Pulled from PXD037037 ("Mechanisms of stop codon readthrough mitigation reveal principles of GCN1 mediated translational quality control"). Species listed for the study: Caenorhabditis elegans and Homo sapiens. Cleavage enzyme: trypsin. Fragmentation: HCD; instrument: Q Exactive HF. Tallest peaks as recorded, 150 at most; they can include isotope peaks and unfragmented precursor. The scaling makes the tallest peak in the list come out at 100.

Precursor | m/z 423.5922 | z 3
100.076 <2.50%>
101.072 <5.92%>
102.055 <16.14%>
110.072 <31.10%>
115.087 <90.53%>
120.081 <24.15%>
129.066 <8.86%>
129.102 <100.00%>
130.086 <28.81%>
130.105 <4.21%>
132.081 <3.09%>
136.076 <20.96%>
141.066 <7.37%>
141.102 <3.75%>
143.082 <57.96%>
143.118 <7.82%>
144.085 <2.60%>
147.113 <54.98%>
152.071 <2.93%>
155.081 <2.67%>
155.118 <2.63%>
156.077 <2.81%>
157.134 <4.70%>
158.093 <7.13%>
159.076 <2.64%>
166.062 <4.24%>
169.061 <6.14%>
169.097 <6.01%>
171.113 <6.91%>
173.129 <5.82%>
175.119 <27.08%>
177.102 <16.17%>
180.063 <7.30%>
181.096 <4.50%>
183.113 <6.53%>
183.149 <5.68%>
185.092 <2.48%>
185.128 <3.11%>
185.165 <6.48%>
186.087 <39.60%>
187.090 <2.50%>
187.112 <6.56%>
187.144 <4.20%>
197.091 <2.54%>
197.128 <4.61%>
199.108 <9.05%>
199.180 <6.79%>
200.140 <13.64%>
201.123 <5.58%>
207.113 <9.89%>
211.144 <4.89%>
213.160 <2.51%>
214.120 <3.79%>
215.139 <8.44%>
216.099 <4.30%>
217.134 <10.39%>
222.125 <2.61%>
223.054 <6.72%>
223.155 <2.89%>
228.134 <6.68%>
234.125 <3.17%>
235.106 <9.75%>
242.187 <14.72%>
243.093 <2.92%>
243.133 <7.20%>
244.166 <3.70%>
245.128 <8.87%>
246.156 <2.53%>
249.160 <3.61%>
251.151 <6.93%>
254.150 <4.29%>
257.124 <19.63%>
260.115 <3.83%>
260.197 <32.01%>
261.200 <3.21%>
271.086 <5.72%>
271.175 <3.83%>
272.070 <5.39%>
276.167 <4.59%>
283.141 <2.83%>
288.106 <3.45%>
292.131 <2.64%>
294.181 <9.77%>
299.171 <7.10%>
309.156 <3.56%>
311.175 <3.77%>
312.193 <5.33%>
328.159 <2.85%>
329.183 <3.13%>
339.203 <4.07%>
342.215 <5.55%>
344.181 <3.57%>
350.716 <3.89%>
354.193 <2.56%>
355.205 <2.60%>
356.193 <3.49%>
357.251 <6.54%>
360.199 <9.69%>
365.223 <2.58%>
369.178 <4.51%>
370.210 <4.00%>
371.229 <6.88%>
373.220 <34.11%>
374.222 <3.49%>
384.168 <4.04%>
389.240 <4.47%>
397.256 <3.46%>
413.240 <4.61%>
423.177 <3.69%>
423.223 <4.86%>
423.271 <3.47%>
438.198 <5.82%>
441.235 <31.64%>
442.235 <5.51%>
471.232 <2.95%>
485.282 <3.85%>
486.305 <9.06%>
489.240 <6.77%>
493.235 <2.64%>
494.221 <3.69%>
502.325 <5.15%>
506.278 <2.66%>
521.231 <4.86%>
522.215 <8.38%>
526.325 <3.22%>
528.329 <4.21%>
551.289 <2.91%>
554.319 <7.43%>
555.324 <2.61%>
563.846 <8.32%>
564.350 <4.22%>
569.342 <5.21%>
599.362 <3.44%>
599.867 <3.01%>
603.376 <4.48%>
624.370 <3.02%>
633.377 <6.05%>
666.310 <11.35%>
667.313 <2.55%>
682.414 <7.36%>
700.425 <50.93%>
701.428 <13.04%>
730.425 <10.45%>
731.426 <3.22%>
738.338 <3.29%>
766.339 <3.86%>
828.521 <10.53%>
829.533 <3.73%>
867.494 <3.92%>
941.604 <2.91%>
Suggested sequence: AAANLKPTLEIK - 0.99
PTMs: none
Monoisotopic mass: 1267.7500 Da
Precursor mass error: +3.8 ppm
Intensity explained: 48%
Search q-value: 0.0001
Protein: Fatty acid-binding protein homolog 6 (lbp-6, O01812)
Protein's organism: Caenorhabditis elegans
Observed mass: 1267.755 Da
Annotation: 147.113 = y1; 260.197 = y2; 389.240 = y3; 502.325 = y4; 603.376 = y5; 700.425 = y6; 350.716 = y6 2+; 828.521 = y7; 941.604 = y8; 528.329 = y9 2+; 563.846 = y10 2+; 599.362 = y11 2+; 143.082 = b2; 214.120 = b3; 328.159 = b4; 569.342 = b6; 129.102 = y1-H2O; 130.086 = y1-NH3; 242.187 = y2-H2O; 371.229 = y3-H2O; 682.414 = y6-H2O; 276.167 = b6-H2O 2+; 115.087 = a2; 257.124 = int(AAN); 294.181 = int(PTL-H2O); 299.171 = int(ANL); 312.193 = int(PTL); 344.181 = int(TLE); 370.210 = int(AANL); 441.235 = int(PTLE); 554.319 = int(PTLEI); 102.055 = E immonium; 130.105 = y1-H2O M+1; 144.085 = b2 M+1; 261.200 = y2 M+1; 442.235 = int(PTLE) M+1; 555.324 = int(PTLEI) M+1; 564.350 = y10 2+ M+1; 599.867 = y11 2+ M+1; 701.428 = y6 M+1